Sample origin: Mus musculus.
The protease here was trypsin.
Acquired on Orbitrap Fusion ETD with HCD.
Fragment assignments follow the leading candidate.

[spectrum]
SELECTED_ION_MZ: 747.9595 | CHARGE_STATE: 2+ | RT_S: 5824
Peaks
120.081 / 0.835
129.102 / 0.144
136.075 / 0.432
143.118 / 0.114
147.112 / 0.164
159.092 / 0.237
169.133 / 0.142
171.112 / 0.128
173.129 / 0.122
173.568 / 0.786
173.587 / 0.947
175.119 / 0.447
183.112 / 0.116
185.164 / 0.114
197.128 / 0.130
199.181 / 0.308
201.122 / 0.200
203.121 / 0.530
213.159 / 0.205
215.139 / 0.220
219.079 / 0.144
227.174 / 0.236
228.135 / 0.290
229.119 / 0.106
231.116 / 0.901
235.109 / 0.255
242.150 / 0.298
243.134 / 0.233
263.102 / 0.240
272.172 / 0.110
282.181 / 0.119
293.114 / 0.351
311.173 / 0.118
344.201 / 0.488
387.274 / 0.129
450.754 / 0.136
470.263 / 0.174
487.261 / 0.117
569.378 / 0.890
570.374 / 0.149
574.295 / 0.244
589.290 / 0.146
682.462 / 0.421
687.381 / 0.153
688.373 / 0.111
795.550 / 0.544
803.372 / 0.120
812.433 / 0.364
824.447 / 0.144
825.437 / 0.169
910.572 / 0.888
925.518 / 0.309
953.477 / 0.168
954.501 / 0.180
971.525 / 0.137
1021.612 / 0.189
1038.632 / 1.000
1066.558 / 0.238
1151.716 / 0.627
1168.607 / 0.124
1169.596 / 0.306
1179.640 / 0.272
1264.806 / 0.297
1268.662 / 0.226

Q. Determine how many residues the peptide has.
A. Length: 13 residues.

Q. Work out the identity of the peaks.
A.
175.119: y1+
203.121: a2+
231.116: b2+
282.181: LPA internal
344.201: b3+
470.263: ILQD internal
569.378: y5+
682.462: y6+
795.550: y7+
910.572: y8+
1021.612: y9-NH3+
1038.632: y9+
1151.716: y10+
1264.806: y11+

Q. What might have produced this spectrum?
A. MVILQDLLPALIR (very high)

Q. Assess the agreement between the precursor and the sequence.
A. Theory gives m/z 747.9575; the error is then +2.7 ppm.

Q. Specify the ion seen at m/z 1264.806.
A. The peak at m/z 1264.806 belongs to y11+, i.e. the last 11 residues (ILQDLLPALIR), charge 1+.

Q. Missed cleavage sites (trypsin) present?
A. It has none.

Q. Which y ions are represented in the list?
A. y1, y5, y6, y7, y8, y9, y10 and y11.